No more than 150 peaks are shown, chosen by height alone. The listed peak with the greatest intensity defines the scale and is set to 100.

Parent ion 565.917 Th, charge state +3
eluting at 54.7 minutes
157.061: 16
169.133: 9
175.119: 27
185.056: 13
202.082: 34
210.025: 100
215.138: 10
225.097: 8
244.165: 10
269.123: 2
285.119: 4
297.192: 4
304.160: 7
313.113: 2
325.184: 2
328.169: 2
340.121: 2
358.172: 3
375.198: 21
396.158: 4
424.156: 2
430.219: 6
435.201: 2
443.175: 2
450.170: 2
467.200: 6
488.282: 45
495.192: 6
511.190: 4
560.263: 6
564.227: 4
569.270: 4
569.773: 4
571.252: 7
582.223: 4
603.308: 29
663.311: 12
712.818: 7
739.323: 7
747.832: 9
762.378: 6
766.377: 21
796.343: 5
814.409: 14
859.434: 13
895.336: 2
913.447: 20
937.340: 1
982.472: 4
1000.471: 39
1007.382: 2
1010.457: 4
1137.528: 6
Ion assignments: y(1) at 175.119 | y(2) at 304.160 | y(3) at 375.198 | y(4) at 488.282 | y(5) at 603.308 | y(6) at 766.377 | y(7) at 913.447 | y(8) at 1000.471 | y(9) at 1137.528 | y(9)^2 at 569.270 | y(13)^2 at 747.832 | b(2) at 202.082 | y(3)-NH3 at 358.172 | y(9)-H2O^2 at 560.263 | y(13)-NH3^2 at 739.323 | y(14)-NH3^2 at 796.343 | b(2)-NH3 at 185.056 | b(4)-NH3 at 313.113 | b(7)-NH3^2 at 340.121 | internal HS at 225.097 | internal GNDH at 424.156 | y(9)^2 M+1 at 569.773
Matches:
  SNAGNDHSFYDLAER (0.99)
Modifications: none; Calculated mass: 1694.7285 Da; Intensity explained: 54%; Bond coverage: 10 of 14; Protein's organism: Salmo salar; Stretches of unproven order: S1-N2, A3-D6

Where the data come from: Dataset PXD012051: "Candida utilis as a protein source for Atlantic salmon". Material from Salmo salar was analysed. Sample details: material: blood plasma. Proteins were subjected to digestion with trypsin. The data come from Q Exactive.